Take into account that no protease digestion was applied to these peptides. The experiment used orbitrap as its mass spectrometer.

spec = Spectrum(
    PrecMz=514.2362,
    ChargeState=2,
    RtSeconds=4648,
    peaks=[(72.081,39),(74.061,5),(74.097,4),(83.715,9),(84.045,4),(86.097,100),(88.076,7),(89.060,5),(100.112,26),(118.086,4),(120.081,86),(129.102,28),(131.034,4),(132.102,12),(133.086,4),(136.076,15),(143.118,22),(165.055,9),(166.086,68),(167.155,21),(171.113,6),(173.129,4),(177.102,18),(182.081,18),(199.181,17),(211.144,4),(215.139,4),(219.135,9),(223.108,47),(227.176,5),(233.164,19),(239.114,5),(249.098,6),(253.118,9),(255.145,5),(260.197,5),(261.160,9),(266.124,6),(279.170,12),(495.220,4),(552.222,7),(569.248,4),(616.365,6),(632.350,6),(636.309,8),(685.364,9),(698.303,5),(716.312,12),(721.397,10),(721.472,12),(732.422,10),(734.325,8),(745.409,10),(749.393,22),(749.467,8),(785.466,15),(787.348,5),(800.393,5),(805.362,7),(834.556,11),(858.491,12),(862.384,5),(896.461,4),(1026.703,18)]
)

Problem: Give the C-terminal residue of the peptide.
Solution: Phenylalanine, F.

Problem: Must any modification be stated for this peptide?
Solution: Modifications to report: none.

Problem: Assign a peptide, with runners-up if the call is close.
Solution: QHSFSFAGF [very high]

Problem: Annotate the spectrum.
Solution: 120.08 -> F immonium; 166.09 -> y1; 223.11 -> y2; 716.31 -> b6-H2O; 734.33 -> b6; 805.36 -> b7; 249.10 -> b2-NH3; 266.12 -> b2; 787.35 -> b7-H2O; 862.38 -> b8; 84.05 -> Q-NH3 immonium; 569.25 -> b5-H2O

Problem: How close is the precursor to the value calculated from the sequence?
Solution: m/z calculated: 514.2352. Resulting error: +1.9 ppm.